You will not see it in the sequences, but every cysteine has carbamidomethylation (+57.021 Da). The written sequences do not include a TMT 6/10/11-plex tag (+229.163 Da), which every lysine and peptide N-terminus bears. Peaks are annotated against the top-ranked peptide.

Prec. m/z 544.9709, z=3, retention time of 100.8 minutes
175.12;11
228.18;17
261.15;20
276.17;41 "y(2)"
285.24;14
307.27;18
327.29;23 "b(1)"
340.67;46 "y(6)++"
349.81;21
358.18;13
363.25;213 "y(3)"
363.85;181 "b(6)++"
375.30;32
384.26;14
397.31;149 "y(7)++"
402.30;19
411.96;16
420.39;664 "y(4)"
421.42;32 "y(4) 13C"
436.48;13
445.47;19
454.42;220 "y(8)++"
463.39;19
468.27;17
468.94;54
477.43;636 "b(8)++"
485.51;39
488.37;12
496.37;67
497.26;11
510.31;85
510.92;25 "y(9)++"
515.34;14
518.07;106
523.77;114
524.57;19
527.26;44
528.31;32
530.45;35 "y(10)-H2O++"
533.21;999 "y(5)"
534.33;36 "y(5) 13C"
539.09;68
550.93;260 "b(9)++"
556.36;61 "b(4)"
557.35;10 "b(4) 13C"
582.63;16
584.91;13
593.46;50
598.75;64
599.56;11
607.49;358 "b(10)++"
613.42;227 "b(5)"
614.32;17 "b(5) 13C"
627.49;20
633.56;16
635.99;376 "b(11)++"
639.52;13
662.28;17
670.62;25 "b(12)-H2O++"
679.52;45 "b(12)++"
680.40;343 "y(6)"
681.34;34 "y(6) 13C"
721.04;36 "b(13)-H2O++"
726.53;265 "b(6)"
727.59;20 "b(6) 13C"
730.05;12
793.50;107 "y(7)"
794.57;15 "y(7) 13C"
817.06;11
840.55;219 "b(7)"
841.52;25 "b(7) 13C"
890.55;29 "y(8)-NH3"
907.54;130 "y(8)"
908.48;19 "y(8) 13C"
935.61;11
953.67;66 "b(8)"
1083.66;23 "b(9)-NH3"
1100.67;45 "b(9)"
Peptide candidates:
1. PSAAGINLM(ox)IGSTR, probability 98%
Precursor mass error: +2.5 ppm
Bonds covered: 10 of 13
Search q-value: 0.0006
Protein: ATP-dependent RNA helicase A (DHX9, Q08211)
Precursor neutral mass: 1631.891 Da

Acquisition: Taxon: Homo sapiens. Sample conditions: run type: fraction series; strain: Jurkat; material: cells; health: T-cell acute lymphoblastic leukemia cell line; time: 4 hours; tmt channels: vehicle (DMSO) x3, ALV1 1 µM, ALV2 1 µM; fraction: 19. Proteolysis: trypsin. Acquired on Orbitrap Fusion Lumos with CID. Low-resolution MS/MS; allow 0.5 m/z on fragment masses.